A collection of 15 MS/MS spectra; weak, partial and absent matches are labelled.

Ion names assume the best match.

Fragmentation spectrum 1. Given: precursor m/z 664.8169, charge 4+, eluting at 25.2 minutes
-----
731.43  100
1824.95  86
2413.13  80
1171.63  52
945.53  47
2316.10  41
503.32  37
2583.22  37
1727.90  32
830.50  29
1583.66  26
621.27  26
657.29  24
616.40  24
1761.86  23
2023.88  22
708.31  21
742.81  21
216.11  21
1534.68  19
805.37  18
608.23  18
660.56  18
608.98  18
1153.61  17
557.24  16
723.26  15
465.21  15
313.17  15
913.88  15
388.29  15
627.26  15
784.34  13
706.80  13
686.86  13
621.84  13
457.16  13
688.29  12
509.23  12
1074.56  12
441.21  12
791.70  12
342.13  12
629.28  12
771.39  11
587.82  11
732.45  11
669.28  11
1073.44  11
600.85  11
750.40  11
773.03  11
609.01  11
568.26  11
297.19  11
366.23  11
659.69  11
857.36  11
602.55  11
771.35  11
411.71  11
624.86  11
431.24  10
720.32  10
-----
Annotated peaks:
- y3, 388.29
- y4, 503.32
- y5, 616.40
- y6, 731.43
- y7, 830.50
- y8, 945.53
- y9, 1074.56
- y10, 1171.63
- y11(2+), 621.84
- y20(3+), 791.70
- b15(2+), 913.88
- y10-H2O, 1153.61
- parent-NH3(4+), 660.56
Assignment: WPPEDDVC(cam)K(cam)TEAPEDVDLDLKK
Confidence in the match: 15%
Next best: WPPEDDVC(cam)KTE(cam)APEDVDLDLKK (10%); (cam)-WPPEDDVC(cam)KTEAPEDVDLDLKK (10%)
These differ only in where the modification sits.

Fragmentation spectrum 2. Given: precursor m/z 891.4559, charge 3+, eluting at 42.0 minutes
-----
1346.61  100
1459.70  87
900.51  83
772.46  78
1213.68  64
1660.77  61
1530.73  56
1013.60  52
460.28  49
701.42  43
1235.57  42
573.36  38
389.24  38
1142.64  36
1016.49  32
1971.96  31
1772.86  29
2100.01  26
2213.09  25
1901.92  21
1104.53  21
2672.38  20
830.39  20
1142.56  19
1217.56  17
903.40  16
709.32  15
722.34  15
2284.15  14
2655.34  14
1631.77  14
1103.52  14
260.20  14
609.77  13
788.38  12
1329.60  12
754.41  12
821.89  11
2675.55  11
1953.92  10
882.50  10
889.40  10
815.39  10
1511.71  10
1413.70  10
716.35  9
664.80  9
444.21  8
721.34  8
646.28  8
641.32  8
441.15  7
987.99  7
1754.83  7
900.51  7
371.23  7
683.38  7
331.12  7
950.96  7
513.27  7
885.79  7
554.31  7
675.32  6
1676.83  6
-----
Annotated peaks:
- y2, 260.20
- y3, 389.24
- y4, 460.28
- y5, 573.36
- y6, 701.42
- y7, 772.46
- y8, 900.51
- y9, 1013.60
- y10, 1142.64
- y11, 1213.68
- b7, 788.38
- b8, 903.40
- b9, 1016.49
- b10, 1103.52
- b12, 1346.61
- b13, 1459.70
- b14, 1530.73
- b15(2+), 830.39
- b16, 1772.86
- b17(2+), 950.96
- b18, 1971.96
- b19, 2100.01
- b20, 2213.09
- b21, 2284.15
- b21(2+), 1142.56
- y3-H2O, 371.23
- y8-H2O, 882.50
- b12-H2O(2+), 664.80
- b13-H2O(2+), 721.34
- b16-H2O, 1754.83
- b18-H2O, 1953.92
- parent-NH3(3+), 885.79
- internal-LSDQ, 444.21
Assignment: K(cam)LEGDSTDLSDQIAELQAQIAELK
Confidence in the match: 30%
Next best: KLEGD(cam)STDLSDQIAELQAQIAELK (25%); KLE(cam)GDSTDLSDQIAELQAQIAELK (15%)
These differ only in where the modification sits.

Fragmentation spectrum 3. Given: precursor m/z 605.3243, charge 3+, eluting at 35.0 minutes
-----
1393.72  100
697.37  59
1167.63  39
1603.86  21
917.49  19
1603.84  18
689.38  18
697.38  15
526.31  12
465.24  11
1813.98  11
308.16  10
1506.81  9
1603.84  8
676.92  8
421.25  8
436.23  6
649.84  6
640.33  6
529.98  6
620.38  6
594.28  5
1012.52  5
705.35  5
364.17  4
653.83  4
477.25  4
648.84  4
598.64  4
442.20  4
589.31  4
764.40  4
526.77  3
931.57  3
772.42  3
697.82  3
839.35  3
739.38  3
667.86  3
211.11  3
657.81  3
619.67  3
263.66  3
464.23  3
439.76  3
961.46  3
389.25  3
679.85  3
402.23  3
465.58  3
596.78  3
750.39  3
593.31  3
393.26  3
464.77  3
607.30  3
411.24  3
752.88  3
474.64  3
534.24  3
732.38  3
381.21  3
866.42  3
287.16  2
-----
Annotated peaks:
- y3, 389.25
- y4, 526.31
- y4(2+), 263.66
- y5, 689.38
- y7, 917.49
- y9, 1167.63
- y10(2+), 648.84
- y11, 1393.72
- y11(2+), 697.37
- y12, 1506.81
- y13, 1603.86
- b2, 211.11
- b3, 308.16
- b4, 421.25
- b9, 1012.52
- y10-NH3(2+), 640.33
- internal-IPEH, 477.25
Assignment: (pyro)-EVPIPEHIDIYHLTR
Confidence in the match: 75%

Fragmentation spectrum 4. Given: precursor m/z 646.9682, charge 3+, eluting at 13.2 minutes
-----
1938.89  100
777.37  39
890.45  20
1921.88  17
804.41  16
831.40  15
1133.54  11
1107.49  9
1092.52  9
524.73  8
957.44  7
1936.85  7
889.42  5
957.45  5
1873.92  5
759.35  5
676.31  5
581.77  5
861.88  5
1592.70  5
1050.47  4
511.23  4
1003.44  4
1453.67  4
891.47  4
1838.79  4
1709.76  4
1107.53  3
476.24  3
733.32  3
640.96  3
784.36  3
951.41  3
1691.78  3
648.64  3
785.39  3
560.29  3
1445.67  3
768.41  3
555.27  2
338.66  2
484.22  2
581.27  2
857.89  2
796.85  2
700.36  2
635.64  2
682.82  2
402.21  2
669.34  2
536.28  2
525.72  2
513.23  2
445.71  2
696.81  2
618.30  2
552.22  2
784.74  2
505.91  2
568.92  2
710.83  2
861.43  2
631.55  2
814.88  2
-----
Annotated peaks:
- y4, 476.24
- y7, 777.37
- y8, 890.45
- y9, 1050.47
- y10, 1107.49
- b5, 676.31
- b6, 733.32
- b8, 889.42
- b10(2+), 581.77
- b12(2+), 696.81
- b14, 1592.70
- b14(2+), 796.85
- y7-H2O, 759.35
- b13-H2O, 1445.67
- parent-H2O(3+), 640.96
- parent, 1938.89
Assignment: (fo)-KKM(ox)EDGVGC(cam)LETAEEAK
Confidence in the match: 55%
Next best: K(fo)KM(ox)EDGVGC(cam)LETAEEAK (15%)
These differ only in where the modification sits.

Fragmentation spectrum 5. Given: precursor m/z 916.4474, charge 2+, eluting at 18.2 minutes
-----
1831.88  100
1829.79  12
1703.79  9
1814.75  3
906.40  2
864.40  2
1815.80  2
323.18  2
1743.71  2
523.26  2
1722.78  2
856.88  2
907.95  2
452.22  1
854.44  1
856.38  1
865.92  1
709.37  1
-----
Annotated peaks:
- y14, 1703.79
- b2, 323.18
- b3, 452.22
- b4, 523.26
- parent-NH3(2+), 907.95
- parent, 1831.88
Assignment: KH(cam)EAIETDIAAYEER
Confidence in the match: 35%

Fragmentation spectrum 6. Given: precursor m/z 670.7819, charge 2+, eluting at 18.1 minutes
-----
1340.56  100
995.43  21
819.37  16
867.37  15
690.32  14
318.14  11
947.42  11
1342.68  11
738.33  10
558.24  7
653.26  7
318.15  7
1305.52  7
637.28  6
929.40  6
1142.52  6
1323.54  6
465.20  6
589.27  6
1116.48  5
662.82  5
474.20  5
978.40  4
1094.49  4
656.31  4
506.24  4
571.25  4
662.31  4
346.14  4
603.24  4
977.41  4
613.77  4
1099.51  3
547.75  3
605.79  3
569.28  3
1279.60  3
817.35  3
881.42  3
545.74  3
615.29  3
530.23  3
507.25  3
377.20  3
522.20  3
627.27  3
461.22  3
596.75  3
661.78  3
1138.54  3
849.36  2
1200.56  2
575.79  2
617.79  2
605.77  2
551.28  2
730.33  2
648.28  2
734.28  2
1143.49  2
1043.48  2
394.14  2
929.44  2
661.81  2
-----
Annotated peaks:
- y3, 377.20
- y4, 506.24
- y5, 637.28
- y6, 738.33
- y7, 867.37
- y8, 995.43
- y9, 1094.49
- y9(2+), 547.75
- b3, 346.14
- b4, 474.20
- b5, 603.24
- y7-H2O, 849.36
- y8-H2O, 977.41
- y8-NH3, 978.40
- a3, 318.15
- parent-H2O(2+), 661.78
- parent, 1340.56
Assignment: DMVQETMEAMR
Confidence in the match: 75%

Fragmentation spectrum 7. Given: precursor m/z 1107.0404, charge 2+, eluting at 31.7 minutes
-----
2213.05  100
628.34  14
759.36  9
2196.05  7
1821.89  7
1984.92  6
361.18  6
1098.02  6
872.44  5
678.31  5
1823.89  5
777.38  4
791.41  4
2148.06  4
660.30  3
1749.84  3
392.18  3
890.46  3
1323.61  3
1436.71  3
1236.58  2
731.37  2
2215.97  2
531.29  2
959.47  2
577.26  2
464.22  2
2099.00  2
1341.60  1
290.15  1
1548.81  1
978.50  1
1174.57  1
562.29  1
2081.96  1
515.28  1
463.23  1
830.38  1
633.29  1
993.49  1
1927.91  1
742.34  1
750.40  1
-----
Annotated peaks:
- y2, 290.15
- y3, 361.18
- y5, 531.29
- y6, 628.34
- y7, 791.41
- y12, 1236.58
- y13, 1323.61
- y14, 1436.71
- y18, 1821.89
- y19, 1984.92
- b3, 392.18
- b4, 463.23
- b5, 577.26
- b6, 678.31
- b7, 777.38
- b8, 890.46
- b12, 1174.57
- b6-H2O, 660.30
- b7-H2O, 759.36
- b8-H2O, 872.44
- b9-H2O, 959.47
- parent-H2O(2+), 1098.02
- parent, 2213.05
Assignment: DLYANTVLSGGT(-h2o)TM(ox)YPGIADR
Confidence in the match: 45%
Next best: DLYANTVLSGGTT(-h2o)M(ox)YPGIADR (35%); DLYANTVLS(-h2o)GGTTM(ox)YPGIADR (5%)
These differ only in where the modification sits.

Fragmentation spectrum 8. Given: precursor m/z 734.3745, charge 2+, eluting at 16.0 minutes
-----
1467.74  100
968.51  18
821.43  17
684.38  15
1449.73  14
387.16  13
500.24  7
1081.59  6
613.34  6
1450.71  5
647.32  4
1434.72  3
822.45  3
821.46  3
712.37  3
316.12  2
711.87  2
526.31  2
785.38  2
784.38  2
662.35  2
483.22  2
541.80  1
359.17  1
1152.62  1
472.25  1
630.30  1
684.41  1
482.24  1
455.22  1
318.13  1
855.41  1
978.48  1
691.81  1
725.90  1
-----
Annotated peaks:
- y4, 526.31
- y5, 613.34
- y6, 684.38
- y7, 821.43
- y8, 968.51
- y9, 1081.59
- y10, 1152.62
- y12(2+), 662.35
- b3, 316.12
- b4, 387.16
- b5, 500.24
- b6, 647.32
- b7, 784.38
- b8, 855.41
- b5-H2O, 482.24
- b5-NH3, 483.22
- b6-NH3, 630.30
- a4, 359.17
- a5, 472.25
- parent, 1467.74
Assignment: (cam)-SGNALFHASTLHR
Confidence in the match: 65%

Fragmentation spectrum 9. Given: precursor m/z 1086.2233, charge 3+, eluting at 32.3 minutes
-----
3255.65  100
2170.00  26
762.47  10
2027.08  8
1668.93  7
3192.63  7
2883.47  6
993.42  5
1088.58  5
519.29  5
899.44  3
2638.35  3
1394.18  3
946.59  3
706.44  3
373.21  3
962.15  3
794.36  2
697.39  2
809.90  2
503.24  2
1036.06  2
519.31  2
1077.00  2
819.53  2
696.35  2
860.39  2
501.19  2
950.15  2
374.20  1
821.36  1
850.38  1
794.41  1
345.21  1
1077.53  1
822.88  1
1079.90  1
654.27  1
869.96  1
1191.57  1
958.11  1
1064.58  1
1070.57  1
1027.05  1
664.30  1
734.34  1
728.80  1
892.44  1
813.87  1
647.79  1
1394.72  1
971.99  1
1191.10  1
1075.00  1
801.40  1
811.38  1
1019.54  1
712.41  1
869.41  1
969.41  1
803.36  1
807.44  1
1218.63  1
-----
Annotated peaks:
- y6, 706.44
- y7, 819.53
- y22(2+), 1218.63
- y24, 2638.35
- b4, 373.21
- b7, 734.34
- b8, 821.36
- b10, 993.42
- b16(2+), 822.88
- y6-NH3(2+), 345.21
- b8-H2O, 803.36
- b9-H2O, 860.39
- b16-H2O(2+), 813.87
Assignment: TTGIVM(ox)DSGDGVTH(cam)TVPIYEGYALPHAILR
Confidence in the match: 20%
Next best: TTGIVM(ox)DSGDGVTHTVPIYE(cam)GYALPHAILR (15%)
These differ only in where the modification sits.

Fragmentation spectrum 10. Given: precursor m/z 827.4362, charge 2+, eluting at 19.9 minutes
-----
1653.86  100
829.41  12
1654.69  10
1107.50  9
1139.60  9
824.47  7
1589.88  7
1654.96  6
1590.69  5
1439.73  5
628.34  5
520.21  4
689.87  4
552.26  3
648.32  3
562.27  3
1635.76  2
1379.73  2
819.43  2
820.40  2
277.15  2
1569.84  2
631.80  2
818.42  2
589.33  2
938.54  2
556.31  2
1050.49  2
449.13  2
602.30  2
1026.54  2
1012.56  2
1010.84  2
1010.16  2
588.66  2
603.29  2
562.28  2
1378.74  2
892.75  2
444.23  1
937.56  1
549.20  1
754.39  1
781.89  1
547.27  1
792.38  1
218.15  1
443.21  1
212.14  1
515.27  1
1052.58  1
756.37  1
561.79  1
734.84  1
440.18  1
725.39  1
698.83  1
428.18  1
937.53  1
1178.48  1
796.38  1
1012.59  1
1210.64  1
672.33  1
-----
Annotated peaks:
- y6, 628.34
- y8, 824.47
- y9, 937.56
- y10, 1052.58
- y11, 1139.60
- y12, 1210.64
- y14, 1378.74
- y14(2+), 689.87
- b4, 444.23
- b5, 515.27
- b6, 602.30
- b10, 1026.54
- y11-NH3(2+), 561.79
- b2-CH4SO, 212.14
- parent-H2O(2+), 818.42
- parent, 1653.86
Assignment: M(ox)KPAASDLPVPAEGVR
Confidence in the match: 90%
Modified residues: oxidation on M1; Matched intensity: 53%; Backbone bonds with an ion: 7 of 15; Protein: Caldesmon 1 (Cald1, E9QA15); Specificity: one end was not made by the enzyme; Residues the ladder does not order: M1-K2, P3-A4, P9-V10, P11-R16

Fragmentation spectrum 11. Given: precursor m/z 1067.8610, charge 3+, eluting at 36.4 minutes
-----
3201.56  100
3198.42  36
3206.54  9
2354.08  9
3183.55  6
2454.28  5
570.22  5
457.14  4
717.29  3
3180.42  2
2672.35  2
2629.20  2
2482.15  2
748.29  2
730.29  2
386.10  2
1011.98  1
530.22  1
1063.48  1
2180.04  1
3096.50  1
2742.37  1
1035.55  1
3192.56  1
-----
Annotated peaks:
- y22, 2454.28
- y24, 2672.35
- b5, 530.22
- b7, 748.29
- b20, 2180.04
- b7-H2O, 730.29
- parent, 3201.56
Assignment: NTDQASMPDNTAAQKVSH(cam)LLGINVTDFTR
Confidence in the match: 20%
Next best: NTDQASMPDNTAAQK(cam)VSHLLGINVTDFTR (10%)
These differ only in where the modification sits.

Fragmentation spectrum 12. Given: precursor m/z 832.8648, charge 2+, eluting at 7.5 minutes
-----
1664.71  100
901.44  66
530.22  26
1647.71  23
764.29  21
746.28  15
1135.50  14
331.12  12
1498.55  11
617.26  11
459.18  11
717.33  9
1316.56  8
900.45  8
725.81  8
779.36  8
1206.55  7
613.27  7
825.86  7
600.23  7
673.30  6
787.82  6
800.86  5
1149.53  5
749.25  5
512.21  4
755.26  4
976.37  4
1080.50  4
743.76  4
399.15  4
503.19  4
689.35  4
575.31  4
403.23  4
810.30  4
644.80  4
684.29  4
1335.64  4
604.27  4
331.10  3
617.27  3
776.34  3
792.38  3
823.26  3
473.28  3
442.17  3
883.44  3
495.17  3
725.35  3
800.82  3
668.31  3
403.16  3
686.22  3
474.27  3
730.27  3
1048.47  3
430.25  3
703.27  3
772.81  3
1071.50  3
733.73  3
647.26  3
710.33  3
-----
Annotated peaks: no assignments
Assignment: no reliable match

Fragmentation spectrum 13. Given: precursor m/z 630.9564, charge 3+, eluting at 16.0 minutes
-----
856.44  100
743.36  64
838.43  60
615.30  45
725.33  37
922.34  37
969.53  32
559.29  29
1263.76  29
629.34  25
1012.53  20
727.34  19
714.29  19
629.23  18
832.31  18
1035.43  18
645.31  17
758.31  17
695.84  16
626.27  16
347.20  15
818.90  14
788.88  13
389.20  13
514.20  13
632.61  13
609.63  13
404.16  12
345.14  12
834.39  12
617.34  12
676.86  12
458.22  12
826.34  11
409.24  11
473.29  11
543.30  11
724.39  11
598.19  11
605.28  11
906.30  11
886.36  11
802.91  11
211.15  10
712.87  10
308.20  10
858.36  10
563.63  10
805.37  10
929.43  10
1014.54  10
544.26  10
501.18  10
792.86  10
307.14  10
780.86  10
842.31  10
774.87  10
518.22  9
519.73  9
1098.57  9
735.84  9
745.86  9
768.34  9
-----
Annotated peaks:
- y2, 307.14
- y7, 922.34
- y8, 1035.43
- y8(2+), 518.22
- b5, 615.30
- b6, 743.36
- b7, 856.44
- b8, 969.53
- b12(2+), 735.84
- b13(2+), 792.86
- y3-NH3, 404.16
- y5-NH3, 629.23
- b7-H2O, 838.43
- b12-NH3(2+), 727.34
- parent-CH4SO(3+), 609.63
Assignment: KLEEDQIIM(ox)ED(-h2o)QNC(cam)K
Confidence in the match: 25%
Next best: KLEEDQIIM(ox)E(-h2o)DQNC(cam)K (10%)
These differ only in where the modification sits.

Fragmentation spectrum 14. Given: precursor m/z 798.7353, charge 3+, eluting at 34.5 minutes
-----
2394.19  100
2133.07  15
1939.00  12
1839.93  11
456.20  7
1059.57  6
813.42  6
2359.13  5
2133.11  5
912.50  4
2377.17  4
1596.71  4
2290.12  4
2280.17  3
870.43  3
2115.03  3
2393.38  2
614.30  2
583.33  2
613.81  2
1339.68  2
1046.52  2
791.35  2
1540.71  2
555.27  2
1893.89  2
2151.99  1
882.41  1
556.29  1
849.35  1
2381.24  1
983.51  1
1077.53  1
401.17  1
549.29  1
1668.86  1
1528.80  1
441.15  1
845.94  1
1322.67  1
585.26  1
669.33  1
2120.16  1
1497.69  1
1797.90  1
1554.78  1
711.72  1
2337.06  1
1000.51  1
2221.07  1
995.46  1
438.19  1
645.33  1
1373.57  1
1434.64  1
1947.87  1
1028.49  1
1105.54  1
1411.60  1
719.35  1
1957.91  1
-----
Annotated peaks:
- y9, 1046.52
- y15, 1839.93
- y16, 1939.00
- y17, 2133.07
- y18, 2280.17
- b3, 456.20
- b4, 555.27
- y17-H2O, 2115.03
- b3-H2O, 438.19
- parent, 2394.19
Assignment: NFH(cam)VFYQLLEGGEEETLRR
Confidence in the match: 30%
Next best: (cam)-NFHVFYQLLEGGEEETLRR (10%)
These differ only in where the modification sits.

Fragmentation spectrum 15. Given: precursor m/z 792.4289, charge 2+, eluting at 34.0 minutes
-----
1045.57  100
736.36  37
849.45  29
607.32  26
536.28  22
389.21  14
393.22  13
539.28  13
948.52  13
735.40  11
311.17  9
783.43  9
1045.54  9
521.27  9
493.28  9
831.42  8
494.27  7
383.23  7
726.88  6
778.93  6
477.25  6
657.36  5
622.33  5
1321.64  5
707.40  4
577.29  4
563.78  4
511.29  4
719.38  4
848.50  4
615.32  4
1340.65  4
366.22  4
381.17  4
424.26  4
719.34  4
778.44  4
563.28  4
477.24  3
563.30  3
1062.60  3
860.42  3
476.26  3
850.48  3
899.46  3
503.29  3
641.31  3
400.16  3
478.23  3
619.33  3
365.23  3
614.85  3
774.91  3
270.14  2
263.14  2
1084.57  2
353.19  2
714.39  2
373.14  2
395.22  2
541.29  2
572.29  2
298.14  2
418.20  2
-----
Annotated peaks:
- y4, 389.21
- y5, 536.28
- y6, 607.32
- y7, 736.36
- y8, 849.45
- y9, 948.52
- y10, 1045.57
- y12(2+), 615.32
- b5, 539.28
- b7, 735.40
- b8, 848.50
- y7-NH3, 719.34
- y8-H2O, 831.42
- y11-NH3(2+), 563.28
- y13-NH3, 1340.65
- y14-H2O(2+), 726.88
- b4-H2O, 424.26
- b5-H2O, 521.27
- parent-H2O(2+), 783.43
- internal-PVLEAF, 657.36
- y11-NH3(2+) M+1, 563.78
Assignment: LLQSN(-nh3)PVLEAFGNAK
Confidence in the match: 70%

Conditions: The sample was obtained from Mus musculus. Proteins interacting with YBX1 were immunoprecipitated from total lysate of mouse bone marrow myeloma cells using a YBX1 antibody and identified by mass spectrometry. Cell lysis, YBX1 immunoprecipitation, SDS-PAGE, in-gel reduction (DTT), alkylation (iodoacetamide) and trypsin digestion, peptide extraction with acetonitrile/formic acid; LC-MS/MS on Q Exactive HF. Sample details: material: bone marrow myeloma cells; treatment: immunoprecipitation with anti-YBX1 antibody; extract: YBX1 immunoprecipitate, in-gel trypsin digest. Proteins were cut into peptides with trypsin. Note that the data were acquired on Q Exactive HF with CID fragmentation.